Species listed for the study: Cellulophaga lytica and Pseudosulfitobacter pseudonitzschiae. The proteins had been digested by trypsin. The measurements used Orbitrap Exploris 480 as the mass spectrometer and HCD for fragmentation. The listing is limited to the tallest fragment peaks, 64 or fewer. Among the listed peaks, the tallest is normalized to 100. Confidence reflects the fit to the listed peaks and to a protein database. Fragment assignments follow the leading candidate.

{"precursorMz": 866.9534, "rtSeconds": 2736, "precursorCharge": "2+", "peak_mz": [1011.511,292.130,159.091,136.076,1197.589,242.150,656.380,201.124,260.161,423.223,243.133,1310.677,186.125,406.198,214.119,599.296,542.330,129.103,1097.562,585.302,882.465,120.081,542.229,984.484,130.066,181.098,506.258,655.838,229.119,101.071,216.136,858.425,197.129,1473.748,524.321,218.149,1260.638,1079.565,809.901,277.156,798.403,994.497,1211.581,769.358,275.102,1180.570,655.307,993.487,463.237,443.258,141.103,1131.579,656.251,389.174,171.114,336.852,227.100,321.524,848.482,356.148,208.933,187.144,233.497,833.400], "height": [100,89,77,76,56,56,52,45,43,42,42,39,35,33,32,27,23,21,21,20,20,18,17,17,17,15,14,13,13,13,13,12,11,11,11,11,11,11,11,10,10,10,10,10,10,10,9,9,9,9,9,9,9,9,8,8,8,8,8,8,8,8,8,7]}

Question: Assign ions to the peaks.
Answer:
| m/z | ion |
|---|---|
| 260.161 | y2 +QL |
| 423.223 | y3 +Y |
| 214.119 | b2 +NV |
| 542.330 | b5 +SKL |
| 656.380 | b6 +N |
| 882.465 | b8 +PE |
| 1011.511 | b9 +E |
| 506.258 | b9++ |
| 1197.589 | b10 +W |
| 599.296 | b10++ |
| 1310.677 | b11 +I |
| 655.838 | b11++ |
| 1473.748 | b12 +Y |
| 242.150 | y2-H2O |
| 243.133 | y2-NH3 |
| 406.198 | y3-NH3 |
| 524.321 | b5-H2O |
| 993.487 | b9-H2O |
| 994.497 | b9-NH3 |
| 1180.570 | b10-NH3 |
| 186.125 | a2 |
| 858.425 | p-NH3++ |
| 216.136 | internal SK |
| 277.156 | internal IY |
| 292.130 | internal YQ |
| 356.148 | internal PEE |
| 443.258 | internal SKLN |
| 463.237 | internal WIY |
| 542.229 | internal PEEW |
| 655.307 | internal PEEWI |
| 101.071 | immonium Q |
| 136.076 | immonium Y |
| 159.091 | immonium W |

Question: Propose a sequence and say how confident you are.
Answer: NVSKLNPEEWIYQL, 99%

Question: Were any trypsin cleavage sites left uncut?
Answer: The peptide has 1, after K4.

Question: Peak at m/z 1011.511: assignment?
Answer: The ion at m/z 1011.511 is b9, corresponding to the first 9 residues (NVSKLNPEE), charge 1+.